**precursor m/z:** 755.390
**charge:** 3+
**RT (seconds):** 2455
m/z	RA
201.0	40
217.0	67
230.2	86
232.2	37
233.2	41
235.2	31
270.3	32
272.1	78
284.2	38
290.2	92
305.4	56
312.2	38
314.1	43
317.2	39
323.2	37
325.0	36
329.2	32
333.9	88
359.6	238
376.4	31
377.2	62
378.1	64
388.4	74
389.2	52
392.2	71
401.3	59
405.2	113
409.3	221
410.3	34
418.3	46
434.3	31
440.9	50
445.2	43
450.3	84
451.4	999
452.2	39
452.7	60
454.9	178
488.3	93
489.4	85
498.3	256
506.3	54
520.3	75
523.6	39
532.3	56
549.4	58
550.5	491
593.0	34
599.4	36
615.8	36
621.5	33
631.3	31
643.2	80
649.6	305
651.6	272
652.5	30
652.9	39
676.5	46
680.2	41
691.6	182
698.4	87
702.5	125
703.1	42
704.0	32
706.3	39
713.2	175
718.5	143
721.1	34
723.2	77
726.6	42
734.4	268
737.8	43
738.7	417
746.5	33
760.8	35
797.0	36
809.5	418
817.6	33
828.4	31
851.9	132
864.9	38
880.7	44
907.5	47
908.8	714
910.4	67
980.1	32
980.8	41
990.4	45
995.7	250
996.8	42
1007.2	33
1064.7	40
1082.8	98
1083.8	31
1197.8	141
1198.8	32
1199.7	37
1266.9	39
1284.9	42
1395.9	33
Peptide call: [TMTpro]-SQEC[Carbamidomethyl]VSSDSELSTVK[TMTpro]
Probability: 99%
Mods: a TMTpro tag on the N-terminus, carbamidomethylation on C4 and a TMTpro tag on K15 | Formula: C81[13C]14H160N20[15N]4O36S | Calculated mass: 2263.1499 Da | Matched intensity: 49% | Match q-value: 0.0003 | Protein: Protein unc-13 homolog C (Unc13c, Q8K0T7) | Taxon: Mus musculus | Order not fixed by the main ion series: S1-E3
What each peak is: {"451.4": "y1", "452.2": "y1 isotope", "454.9": "b5^2+", "550.5": "y2", "643.2": "b9^2+", "649.6": "b3", "651.6": "y3", "652.5": "y3 isotope", "698.4": "b10-H2O^2+", "738.7": "y4", "809.5": "b4", "851.9": "y5", "908.8": "b5", "980.8": "y6", "995.7": "b6", "996.8": "b6 isotope", "1082.8": "b7", "1083.8": "b7 isotope", "1197.8": "b8", "1198.8": "b8 isotope", "1284.9": "b9"}

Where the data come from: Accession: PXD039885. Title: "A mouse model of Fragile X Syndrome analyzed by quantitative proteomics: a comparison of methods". Sample origin: Mus musculus. The sample: material: cerebellum; tmt mix: wild type and Fmr1 knockout. Digestion enzyme: trypsin. Acquisition: HCD on Orbitrap Eclipse. MS2 resolution: low (0.5 m/z tolerance).